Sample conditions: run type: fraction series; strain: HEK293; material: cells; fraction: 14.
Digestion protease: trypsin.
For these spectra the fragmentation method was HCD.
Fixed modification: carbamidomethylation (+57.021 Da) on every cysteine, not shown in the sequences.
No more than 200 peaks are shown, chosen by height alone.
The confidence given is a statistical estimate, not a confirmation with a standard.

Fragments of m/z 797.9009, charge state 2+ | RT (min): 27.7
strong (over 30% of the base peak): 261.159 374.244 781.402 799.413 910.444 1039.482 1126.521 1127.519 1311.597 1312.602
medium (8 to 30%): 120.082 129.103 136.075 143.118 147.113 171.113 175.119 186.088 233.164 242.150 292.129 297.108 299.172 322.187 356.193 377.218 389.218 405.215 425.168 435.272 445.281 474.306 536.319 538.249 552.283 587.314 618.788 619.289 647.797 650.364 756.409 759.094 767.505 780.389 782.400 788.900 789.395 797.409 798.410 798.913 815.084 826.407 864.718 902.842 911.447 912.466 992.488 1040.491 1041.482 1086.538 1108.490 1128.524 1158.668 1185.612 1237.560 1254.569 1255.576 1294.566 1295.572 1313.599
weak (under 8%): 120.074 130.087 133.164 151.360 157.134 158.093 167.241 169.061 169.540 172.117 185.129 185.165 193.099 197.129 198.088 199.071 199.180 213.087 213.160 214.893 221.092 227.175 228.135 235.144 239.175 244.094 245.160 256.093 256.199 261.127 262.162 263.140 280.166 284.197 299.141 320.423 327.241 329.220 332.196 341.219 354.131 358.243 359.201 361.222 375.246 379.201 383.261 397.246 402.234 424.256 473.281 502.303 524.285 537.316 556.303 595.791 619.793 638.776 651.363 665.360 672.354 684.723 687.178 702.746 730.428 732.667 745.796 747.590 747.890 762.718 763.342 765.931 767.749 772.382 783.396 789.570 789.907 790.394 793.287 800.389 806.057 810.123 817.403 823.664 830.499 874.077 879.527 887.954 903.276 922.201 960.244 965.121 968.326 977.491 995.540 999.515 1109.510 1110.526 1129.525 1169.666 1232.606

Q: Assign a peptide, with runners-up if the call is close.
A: LGIGQSQ[+0.9840]EMNTLFR (0.99)

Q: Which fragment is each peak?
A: immonium F (120.082) | a2 (143.118) | y1-NH3 (158.093) | b2 (171.113) | b2 M+1 (172.117) | y1 (175.119) | int GQ (186.088) | int GIG (228.135) | int LF-CO (233.164) | a3 (256.199) | int LF (261.159) | int LF M+1 (262.162) | b3 (284.197) | int IGQ (299.172) | y2 (322.187) | b4 (341.219) | int GIGQ (356.193) | y3 (435.272) | y4 (536.319) | b6 (556.303) | y10-H2O^2+ (618.788) | y10-H2O^2+ M+1 (619.289) | y10-H2O^2+ M+2 (619.793) | y5 (650.364) | y5 M+1 (651.363) | y6 (781.402) | y6 M+1 (782.400) | precursor-H2O^2+ (788.900) | precursor-H2O^2+ M+1 (789.395) | y7 (910.444) | y7 M+1 (911.447) | y8 (1039.482) | y8 M+1 (1040.491) | y9 (1126.521) | y9 M+1 (1127.519) | y9 M+2 (1128.524) | y9 M+3 (1129.525) | y10-NH3 (1237.560) | y10 (1254.569) | y10 M+1 (1255.576) | y11-NH3 (1294.566) | y11-NH3 M+1 (1295.572) | y11 (1311.597) | y11 M+1 (1312.602) | y11 M+2 (1313.599)

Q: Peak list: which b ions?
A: b2, b3, b4 and b6.

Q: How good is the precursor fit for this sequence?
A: The expected m/z is 797.8983, making the error +3.2 ppm.

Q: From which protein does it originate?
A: La-related protein 1B (LARP1B, Q659C4), residues 726 to 739; the same sequence is also encoded elsewhere (other genes: 1).

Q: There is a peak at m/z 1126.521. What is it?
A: That's y9 at m/z 1126.521, in other words the last 9 residues (SQEMNTLFR), charge 1+.